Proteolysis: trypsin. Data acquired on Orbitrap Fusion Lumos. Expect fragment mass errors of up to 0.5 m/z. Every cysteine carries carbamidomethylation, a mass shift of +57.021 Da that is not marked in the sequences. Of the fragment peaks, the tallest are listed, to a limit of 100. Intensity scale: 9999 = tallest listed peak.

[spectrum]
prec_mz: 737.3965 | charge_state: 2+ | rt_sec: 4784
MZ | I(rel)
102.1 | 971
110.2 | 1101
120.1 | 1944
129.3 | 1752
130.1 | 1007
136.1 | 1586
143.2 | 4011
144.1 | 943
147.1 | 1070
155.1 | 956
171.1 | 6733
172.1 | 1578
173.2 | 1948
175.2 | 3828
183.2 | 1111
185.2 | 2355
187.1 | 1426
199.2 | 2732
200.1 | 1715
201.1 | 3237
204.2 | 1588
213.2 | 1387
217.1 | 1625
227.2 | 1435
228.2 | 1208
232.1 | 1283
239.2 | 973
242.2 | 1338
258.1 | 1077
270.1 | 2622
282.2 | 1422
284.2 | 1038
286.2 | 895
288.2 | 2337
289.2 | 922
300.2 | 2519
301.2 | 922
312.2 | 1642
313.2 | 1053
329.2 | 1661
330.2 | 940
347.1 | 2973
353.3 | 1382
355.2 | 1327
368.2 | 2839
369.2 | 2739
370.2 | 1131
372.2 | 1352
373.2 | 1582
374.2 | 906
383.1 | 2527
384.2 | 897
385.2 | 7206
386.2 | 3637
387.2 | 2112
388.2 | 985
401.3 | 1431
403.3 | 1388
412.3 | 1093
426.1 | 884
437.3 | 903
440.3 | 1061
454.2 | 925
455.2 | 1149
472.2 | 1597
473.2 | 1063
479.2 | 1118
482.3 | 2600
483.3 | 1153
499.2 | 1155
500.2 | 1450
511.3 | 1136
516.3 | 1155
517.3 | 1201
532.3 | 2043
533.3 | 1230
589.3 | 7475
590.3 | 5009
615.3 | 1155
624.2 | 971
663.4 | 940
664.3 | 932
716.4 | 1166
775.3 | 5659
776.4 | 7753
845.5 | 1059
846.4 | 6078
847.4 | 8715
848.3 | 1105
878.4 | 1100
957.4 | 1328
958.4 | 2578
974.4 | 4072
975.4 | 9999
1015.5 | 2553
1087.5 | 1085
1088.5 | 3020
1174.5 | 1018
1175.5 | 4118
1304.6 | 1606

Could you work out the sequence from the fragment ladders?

The precursor has m/z 737.3965 and charge 2+, which gives a neutral mass of 1472.778 Da.

From the C-terminus, the y series, with water plus one proton (19.018) as its origin:
y1 175.2: +156.2 = R
y2 288.2: +113.0 = L/I
y3 385.2: +97.0 = P
y4 532.3: +147.1 = F
y5 589.3: +57.0 = G
y6 775.3: +186.0 = W
y7 846.4: +71.1 = A
y8 974.4: +128.0 = K/Q
y9 1087.5: +113.1 = L/I
y10 1174.5: +87.0 = S
From the final y ion to the whole peptide (MH+): 299.3 = tentatively L/I + W, order unknown

b series (read from the N-terminus; start 1.007, a proton):
b2 171.1: +170.1 = tentatively A + V, or G + L/I, order unknown
b3 300.2: +129.1 = E
b5 500.2: +200.0 = tentatively A + E, or L/I + S, or T + V, order unknown

Reading, N- to C-terminus: (170.1 Da)ESL(K/Q)AWGFPLR (unresolved stretches are given as masses). L = Leu or Ile.

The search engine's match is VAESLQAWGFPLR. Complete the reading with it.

Gap 170.1 -> VA (170.106)
The whole peptide comes to 1472.778 Da, against 1472.778 measured.

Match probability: 99%
Identified fragments:
mz,ion
175.2,y(1)
288.2,y(2)
385.2,y(3)
532.3,y(4)
589.3,y(5)
775.3,y(6)
846.4,y(7)
974.4,y(8)
1087.5,y(9)
1174.5,y(10)
171.1,b(2)
300.2,b(3)
500.2,b(5)
270.1,y(2)-H2O
368.2,y(3)-NH3
282.2,b(3)-H2O
482.3,b(5)-H2O
143.2,a(2)
472.2,a(5)
120.1,Imm-F
483.3,b(5)-H2O M+1